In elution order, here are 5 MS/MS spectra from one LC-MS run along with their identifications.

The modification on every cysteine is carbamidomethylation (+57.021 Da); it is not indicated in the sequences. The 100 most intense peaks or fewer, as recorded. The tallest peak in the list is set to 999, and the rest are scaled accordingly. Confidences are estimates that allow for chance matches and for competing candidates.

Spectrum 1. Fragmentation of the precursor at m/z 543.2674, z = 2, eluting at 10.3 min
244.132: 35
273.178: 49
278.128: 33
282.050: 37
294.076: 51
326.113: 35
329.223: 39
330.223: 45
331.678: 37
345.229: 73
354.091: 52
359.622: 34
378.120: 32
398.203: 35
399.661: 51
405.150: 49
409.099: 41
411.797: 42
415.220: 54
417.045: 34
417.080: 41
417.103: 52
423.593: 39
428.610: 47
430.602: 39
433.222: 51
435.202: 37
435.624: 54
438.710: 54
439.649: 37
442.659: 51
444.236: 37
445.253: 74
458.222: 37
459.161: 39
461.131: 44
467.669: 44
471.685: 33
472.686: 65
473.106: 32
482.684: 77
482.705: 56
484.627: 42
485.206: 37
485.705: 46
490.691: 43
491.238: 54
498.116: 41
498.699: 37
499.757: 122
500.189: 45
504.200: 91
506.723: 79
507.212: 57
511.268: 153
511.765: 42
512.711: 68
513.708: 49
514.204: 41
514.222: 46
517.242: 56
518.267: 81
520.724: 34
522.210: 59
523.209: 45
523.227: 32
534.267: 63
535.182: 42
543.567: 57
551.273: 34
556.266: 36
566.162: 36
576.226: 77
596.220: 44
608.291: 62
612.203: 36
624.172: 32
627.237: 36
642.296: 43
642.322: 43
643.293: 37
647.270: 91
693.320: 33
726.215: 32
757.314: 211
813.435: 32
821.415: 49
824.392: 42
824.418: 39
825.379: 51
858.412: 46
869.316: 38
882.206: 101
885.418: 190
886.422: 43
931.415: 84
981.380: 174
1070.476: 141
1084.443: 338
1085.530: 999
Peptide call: SLKDYM[+15.9949]ANK (highly likely, 90%)
Monoisotopic mass: 1084.5223 Da | Precursor mass error: -1.9 ppm | Share of listed intensity explained: 29% | Protein's organism: Caulobacter vibrioides
Matched peaks:
mz,ion
642.296,y5
757.314,y6
885.418,y7
499.757,y8^2
329.223,b3
825.379,b7
244.132,y2-17
693.320,y6-64
821.415,y7-64
491.238,y8-17^2
534.267,parent-18^2
1085.530,parent
886.422,y7 M+1

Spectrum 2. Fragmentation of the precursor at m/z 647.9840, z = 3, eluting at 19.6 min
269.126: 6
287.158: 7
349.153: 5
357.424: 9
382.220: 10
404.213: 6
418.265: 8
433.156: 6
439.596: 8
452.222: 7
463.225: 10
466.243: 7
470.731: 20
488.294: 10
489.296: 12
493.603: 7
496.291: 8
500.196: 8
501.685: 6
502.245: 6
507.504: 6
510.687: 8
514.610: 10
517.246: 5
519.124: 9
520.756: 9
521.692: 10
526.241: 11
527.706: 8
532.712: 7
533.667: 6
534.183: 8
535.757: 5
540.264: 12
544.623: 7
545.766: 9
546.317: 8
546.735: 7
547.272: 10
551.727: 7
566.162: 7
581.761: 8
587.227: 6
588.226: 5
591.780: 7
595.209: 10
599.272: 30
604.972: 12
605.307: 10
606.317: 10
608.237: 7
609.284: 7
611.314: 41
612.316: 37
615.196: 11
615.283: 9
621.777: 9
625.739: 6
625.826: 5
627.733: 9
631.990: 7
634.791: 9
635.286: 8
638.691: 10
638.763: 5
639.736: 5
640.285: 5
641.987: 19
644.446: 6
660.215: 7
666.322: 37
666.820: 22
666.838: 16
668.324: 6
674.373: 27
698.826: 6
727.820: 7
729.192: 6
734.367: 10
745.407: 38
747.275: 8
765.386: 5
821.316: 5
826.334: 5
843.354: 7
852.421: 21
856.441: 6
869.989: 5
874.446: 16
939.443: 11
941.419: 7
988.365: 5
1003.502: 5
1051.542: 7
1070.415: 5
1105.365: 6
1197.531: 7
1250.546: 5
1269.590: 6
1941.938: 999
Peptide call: ERPIDPGSSEEAWAKNR (highly likely, 90%)
Monoisotopic mass: 1940.9341 Da | Precursor mass error: -2.0 ppm | Share of listed intensity explained: 70% | Protein's organism: Caulobacter vibrioides
Matched peaks:
mz,ion
488.294,y4
674.373,y5
745.407,y6
874.446,y7
1003.502,y8
502.245,y8^2
545.766,y9^2
666.322,y12^2
604.972,y16^3
496.291,b4
611.314,b5
765.386,b7
852.421,b8
939.443,b9
1197.531,b11
599.272,b11^2
634.791,b12^2
727.820,b13^2
856.441,y7-18
609.284,y11-17^2
269.126,b2-17
526.241,b10-17^2
641.987,parent-18^3
1941.938,parent
605.307,y16^3 M+1
666.820,y12^2 M+1

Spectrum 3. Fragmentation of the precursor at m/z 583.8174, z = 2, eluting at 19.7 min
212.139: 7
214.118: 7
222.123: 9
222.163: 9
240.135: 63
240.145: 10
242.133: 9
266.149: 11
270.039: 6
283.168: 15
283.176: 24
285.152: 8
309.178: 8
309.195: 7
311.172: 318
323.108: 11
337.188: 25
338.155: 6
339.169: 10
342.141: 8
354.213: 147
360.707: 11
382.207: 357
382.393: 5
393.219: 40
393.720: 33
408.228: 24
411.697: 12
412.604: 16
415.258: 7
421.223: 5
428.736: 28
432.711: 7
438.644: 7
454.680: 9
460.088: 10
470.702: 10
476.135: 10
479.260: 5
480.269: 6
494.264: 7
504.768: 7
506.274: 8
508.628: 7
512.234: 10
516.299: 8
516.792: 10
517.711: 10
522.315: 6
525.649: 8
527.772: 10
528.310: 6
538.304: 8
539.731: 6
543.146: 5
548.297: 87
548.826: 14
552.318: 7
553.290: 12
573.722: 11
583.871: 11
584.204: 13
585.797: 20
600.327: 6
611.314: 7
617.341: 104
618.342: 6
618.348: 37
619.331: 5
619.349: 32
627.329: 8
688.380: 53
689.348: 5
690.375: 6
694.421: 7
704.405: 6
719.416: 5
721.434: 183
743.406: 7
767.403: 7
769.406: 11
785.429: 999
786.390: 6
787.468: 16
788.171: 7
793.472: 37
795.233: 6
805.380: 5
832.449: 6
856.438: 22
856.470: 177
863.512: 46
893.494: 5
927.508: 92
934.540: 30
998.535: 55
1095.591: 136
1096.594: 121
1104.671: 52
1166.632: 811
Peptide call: APAAAPAPVM[+15.9949]VR (almost certain, 99%)
Monoisotopic mass: 1165.6278 Da | Precursor mass error: -6.4 ppm | Share of listed intensity explained: 85% | Protein's organism: Caulobacter vibrioides
Matched peaks:
mz,ion
421.223,y3
617.341,y5
688.380,y6
785.429,y7
393.219,y7^2
856.470,y8
428.736,y8^2
927.508,y9
998.535,y10
1095.591,y11
548.297,y11^2
240.135,b3
311.172,b4
382.207,b5
479.260,b6
721.434,y7-64
863.512,y9-64
934.540,y10-64
516.299,y11-64^2
222.123,b3-18
212.139,a3
283.176,a4
354.213,a5
1166.632,parent
214.118,int. AAA
266.149,int. PAP
337.188,int. APAP
393.720,y7^2 M+1
618.342,y5 M+1
618.348,y5 M+1
1096.594,y11 M+1

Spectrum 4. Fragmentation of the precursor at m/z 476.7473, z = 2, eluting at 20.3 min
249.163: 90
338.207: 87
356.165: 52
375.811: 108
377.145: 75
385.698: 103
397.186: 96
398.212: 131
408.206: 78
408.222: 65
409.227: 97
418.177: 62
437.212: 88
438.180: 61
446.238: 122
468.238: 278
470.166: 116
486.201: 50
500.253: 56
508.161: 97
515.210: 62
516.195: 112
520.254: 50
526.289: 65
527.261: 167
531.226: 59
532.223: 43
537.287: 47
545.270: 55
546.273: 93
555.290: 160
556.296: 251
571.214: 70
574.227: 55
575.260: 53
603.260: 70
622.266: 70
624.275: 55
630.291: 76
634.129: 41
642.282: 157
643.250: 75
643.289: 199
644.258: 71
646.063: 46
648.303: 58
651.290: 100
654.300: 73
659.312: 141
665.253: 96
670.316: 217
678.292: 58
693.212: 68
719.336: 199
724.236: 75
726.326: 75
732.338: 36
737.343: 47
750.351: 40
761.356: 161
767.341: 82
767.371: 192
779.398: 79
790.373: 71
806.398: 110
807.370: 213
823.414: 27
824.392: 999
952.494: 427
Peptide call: KGPDFNFK (almost certain, 99%)
Monoisotopic mass: 951.4814 Da | Precursor mass error: -1.4 ppm | Share of listed intensity explained: 35% | Protein's organism: Caulobacter vibrioides
Matched peaks:
mz,ion
408.222,y3
555.290,y4
670.316,y5
767.371,y6
824.392,y7
545.270,b5
659.312,b6
807.370,y7-17
527.261,b5-18
642.282,b6-17
468.238,parent-17^2
377.145,int. DFN

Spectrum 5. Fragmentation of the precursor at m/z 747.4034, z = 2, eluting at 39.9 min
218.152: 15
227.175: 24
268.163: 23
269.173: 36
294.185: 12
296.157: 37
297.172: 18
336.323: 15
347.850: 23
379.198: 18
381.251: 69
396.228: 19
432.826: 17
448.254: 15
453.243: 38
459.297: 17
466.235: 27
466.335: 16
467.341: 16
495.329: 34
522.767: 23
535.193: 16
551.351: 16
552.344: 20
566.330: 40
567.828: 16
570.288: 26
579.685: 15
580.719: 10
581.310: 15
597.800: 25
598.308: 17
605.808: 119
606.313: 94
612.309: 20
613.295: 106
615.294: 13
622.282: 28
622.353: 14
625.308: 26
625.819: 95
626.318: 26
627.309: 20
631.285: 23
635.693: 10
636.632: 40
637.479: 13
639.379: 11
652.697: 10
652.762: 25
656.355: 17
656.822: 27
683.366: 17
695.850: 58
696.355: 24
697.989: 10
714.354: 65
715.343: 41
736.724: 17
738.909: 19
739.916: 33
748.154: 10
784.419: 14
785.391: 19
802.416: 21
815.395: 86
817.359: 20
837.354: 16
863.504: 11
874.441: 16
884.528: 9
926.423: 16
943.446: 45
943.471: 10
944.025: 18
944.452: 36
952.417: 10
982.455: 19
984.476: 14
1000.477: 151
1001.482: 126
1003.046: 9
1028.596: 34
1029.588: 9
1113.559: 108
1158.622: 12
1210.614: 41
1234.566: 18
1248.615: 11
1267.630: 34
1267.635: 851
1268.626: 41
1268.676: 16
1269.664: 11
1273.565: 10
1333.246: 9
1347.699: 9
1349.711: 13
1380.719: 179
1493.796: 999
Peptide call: LLGPIGQTTFSMTK (almost certain, 99%)
Monoisotopic mass: 1492.7960 Da | Precursor mass error: -2.5 ppm | Share of listed intensity explained: 71% | Protein's organism: Caulobacter vibrioides
Matched peaks:
mz,ion
379.198,y3
466.235,y4
613.295,y5
714.354,y6
815.395,y7
943.446,y8
1000.477,y9
1113.559,y10
1210.614,y11
605.808,y11^2
1267.635,y12
1380.719,y13
227.175,b2
381.251,b4
551.351,b6
1028.596,b10
1347.699,b13
926.423,y8-17
982.455,y9-18
625.308,y12-18^2
625.819,y12-17^2
863.504,b9-18
1493.796,parent
268.163,int. LGP
606.313,y11^2 M+1
626.318,y12-17^2 M+1
944.452,y8 M+1
1001.482,y9 M+1

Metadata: Organism: Caulobacter vibrioides NA1000. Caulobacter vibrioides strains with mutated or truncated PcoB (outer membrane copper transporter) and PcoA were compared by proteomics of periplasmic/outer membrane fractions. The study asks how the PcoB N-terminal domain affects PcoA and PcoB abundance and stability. Peptides were generated by digestion with trypsin. Instrument of acquisition: timsTOF Pro.